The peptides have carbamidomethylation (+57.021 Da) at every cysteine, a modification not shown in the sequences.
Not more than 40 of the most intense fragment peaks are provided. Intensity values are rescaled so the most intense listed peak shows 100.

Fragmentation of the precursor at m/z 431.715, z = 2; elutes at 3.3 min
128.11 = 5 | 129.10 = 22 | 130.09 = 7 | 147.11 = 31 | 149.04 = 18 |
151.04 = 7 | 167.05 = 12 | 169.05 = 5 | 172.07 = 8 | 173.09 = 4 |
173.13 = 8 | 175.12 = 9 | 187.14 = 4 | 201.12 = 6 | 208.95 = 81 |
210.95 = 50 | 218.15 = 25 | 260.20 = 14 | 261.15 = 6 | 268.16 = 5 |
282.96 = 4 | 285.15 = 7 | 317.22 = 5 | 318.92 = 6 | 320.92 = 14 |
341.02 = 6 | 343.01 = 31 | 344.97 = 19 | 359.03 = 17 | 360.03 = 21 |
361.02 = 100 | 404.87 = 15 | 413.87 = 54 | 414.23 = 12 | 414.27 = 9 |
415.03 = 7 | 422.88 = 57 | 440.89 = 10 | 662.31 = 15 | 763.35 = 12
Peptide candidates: {"VTAQNSDK": "90%"}
Elemental formula: C34H59N11O15
Monoisotopic mass: 861.4192 Da
Bond coverage: 3 of 7
Protein: Nebulin (Neb, A0A571BF58)
Residues: 444-451
Protein's organism: Mus musculus
Precursor neutral mass: 861.415 Da
Stretches of unproven order: A3-D7
Peaks accounted for:
* 129.10 = y1-H2O
* 130.09 = y1-NH3
* 147.11 = y1
* 173.13 = a2
* 201.12 = b2
* 662.31 = y6
* 763.35 = y7

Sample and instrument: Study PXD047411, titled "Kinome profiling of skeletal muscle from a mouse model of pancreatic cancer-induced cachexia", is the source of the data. The biological material was derived from Mus musculus. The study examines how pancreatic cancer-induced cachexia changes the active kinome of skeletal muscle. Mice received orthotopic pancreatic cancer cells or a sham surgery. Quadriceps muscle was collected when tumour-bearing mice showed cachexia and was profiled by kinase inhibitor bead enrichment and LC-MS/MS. Experimental condition: strain: C57BL/6J; material: quadriceps muscle; extract: multiplexed kinase inhibitor bead enrichment. The protease used was trypsin. Note that the data were acquired on Q Exactive HF with HCD fragmentation.